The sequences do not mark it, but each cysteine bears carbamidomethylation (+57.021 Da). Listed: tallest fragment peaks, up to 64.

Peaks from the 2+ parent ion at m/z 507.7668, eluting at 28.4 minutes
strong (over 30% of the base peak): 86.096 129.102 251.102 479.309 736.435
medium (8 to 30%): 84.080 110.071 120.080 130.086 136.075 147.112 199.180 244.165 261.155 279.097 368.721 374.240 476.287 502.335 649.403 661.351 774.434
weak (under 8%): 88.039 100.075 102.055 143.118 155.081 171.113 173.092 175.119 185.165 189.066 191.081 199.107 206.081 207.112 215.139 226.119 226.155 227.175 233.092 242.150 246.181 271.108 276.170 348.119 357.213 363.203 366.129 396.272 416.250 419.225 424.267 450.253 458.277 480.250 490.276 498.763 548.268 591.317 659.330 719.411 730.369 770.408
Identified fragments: Imm-K-17 = 84.080 | Imm-L/I = 86.096 | a1 = 88.039 | Imm-F = 120.080 | y1-18 = 129.102 | y1-17 = 130.086 | Imm-Y = 136.075 | y1 = 147.112 | a2 = 251.102 | y2 = 261.155 | int. FK = 276.170 | b2 = 279.097 | b3-18 = 348.119 | y3-17 = 357.213 | int. SFK = 363.203 | b3 = 366.129 | y6(2+) = 368.721 | y3 = 374.240 | y7(2+) = 450.253 | int. SFKL = 476.287 | parent-18(2+) = 498.763 | y4 = 502.335 | y5 = 649.403 | y6-17 = 719.411 | y6 = 736.435
Candidates, best first: {"DYSFKLNK": "99%"}
Modified residues: none; Elemental formula: C47H71N11O14; Calculated mass: 1013.5182 Da; Protein match: Large ribosomal subunit protein uL4 (rplD, A0A0S3UJA6); Position in protein: 96-103; Species: Prevotella intermedia; Stretches of unproven order: none
Further peaks fit a co-eluting peptide: AGIILESQGK, charge 2, m/z 508.29; its peaks: b3 = 242.150 | y4 = 419.225 | y5 = 548.268 | y6 = 661.351 | y7 = 774.434

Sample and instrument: This sample is of Prevotella intermedia ATCC 25611 = DSM 20706 origin. The study characterises C-terminal glycosylation and signal cleavage of type IX secretion system cargo proteins in Prevotella intermedia, which carry short or long C-terminal signal domains. Membrane and outer membrane vesicle fractions were partially deglycosylated, separated by SDS-PAGE into gel segments and analysed by LC-MS/MS; culture fluid proteins below 10 kDa were analysed to locate cleavage sites. Sample conditions: strain: ATCC 25611; medium: brain-heart infusion and tryptic soy broth with hemin, vitamin K and cysteine; time: 24 h growth. The enzyme used for digestion was trypsin. Acquisition instrument: Orbitrap Fusion Lumos.